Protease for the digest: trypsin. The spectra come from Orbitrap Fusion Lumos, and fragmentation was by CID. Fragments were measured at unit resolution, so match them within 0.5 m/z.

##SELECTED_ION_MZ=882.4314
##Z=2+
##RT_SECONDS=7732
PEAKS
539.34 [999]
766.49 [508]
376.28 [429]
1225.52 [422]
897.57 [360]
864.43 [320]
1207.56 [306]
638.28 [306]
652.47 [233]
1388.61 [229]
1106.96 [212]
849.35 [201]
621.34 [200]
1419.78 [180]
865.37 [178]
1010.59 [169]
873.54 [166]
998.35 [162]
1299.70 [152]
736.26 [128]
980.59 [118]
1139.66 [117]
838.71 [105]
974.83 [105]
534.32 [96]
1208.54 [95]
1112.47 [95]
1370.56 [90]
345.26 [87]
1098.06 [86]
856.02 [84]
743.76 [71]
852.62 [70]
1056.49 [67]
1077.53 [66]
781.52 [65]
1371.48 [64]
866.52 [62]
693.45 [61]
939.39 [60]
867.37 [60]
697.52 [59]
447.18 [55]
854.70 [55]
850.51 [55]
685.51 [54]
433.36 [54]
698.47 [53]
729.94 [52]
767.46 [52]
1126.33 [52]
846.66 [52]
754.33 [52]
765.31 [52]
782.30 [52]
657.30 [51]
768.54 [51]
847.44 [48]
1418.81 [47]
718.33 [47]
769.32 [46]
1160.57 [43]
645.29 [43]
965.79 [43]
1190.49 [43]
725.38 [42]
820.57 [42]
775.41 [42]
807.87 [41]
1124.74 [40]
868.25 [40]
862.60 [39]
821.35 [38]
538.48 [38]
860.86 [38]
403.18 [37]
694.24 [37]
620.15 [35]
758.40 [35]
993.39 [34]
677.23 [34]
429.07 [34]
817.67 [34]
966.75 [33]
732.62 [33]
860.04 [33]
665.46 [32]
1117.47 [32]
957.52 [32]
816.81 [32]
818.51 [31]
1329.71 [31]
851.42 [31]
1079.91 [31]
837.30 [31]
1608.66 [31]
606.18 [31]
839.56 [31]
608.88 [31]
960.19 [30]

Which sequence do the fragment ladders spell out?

The neutral mass of the precursor (m/z 882.4314, 2+) is 1762.848 Da.

We read the y series from the C-terminus, starting from water plus a proton (19.018):
y1 376.28: +357.26 = K(+229.16)
y2 539.34: +163.06 = Y
y3 652.47: +113.13 = L/I
y4 766.49: +114.02 = N
y5 897.57: +131.08 = M
y6 1010.59: +113.02 = L/I
y7 1139.66: +129.07 = E
y8 1299.70: +160.04 = C(+57.02)
Interval from the last y ion to the full peptide (MH+): 464.16 = a gap, left open

b series, read from the N-terminus, beginning at a proton (1.007):
b ion 754.33: +753.32 = a gap, left open
b ion 998.35: +244.02 = a gap that may be D + E, or F + P, or L/I + M, or M(+15.99) + P (this step gives no order)
b ion 1112.47: +114.12 = N
b ion 1225.52: +113.05 = L/I
b ion 1388.61: +163.09 = Y
From the final b ion to the full peptide (MH+, water subtracted): 357.23 = K(+229.16)

So far the sequence reads (464.16 Da)C[+57.0215]ELMNLYK[+229.1629], with masses in place of the unread parts. Each L may be isoleucine.

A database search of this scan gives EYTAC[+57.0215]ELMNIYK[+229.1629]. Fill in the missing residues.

464.16 Da is EYTA, whose residues add up to 464.191.
Calculated mass 1762.847 Da; observed 1762.848 Da.

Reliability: secure
Peak identities:
376.28: y1
447.18: b4-H2O
539.34: y2
652.47: y3
736.26: b6-H2O
754.33: b6
766.49: y4
767.46: y4 13C
849.35: b7-H2O
850.51: b7-H2O 13C
873.54: precursor-H2O²⁺
897.57: y5
998.35: b8
1010.59: y6
1112.47: b9
1139.66: y7
1207.56: b10-H2O
1225.52: b10
1299.70: y8
1370.56: b11-H2O
1371.48: b11-H2O 13C
1388.61: b11